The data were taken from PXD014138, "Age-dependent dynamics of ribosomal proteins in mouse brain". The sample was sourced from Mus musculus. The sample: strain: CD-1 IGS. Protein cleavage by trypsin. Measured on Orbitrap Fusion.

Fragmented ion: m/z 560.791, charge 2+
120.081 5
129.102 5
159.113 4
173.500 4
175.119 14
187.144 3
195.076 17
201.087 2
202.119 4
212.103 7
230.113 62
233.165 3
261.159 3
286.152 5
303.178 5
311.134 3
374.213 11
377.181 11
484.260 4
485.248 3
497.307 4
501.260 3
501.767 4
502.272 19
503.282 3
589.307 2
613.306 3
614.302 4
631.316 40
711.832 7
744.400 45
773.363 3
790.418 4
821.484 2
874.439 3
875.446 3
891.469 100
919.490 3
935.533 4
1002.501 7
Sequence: TQFLEQAQR (99%)
Calculated monoisotopic mass: 1119.5673 Da | Share of listed intensity explained: 82% | Bond coverage: 7 of 8 | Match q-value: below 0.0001 | Organism: Mus musculus | Precursor neutral mass: 1119.567 Da
Ions assigned: {"120.081": "imm. F", "175.119": "y1", "202.119": "a2", "212.103": "b2-H2O", "230.113": "b2", "233.165": "internal-FL-CO", "261.159": "internal-FL", "286.152": "y2-NH3", "303.178": "y2", "374.213": "y3", "377.181": "b3", "484.260": "y4-H2O", "485.248": "y4-NH3", "501.260": "y8-H2O++", "502.272": "y4", "613.306": "y5-H2O", "631.316": "y5", "744.400": "y6", "874.439": "y7-NH3", "875.446": "y7-NH3 M+1", "891.469": "y7", "1002.501": "y8-NH3"}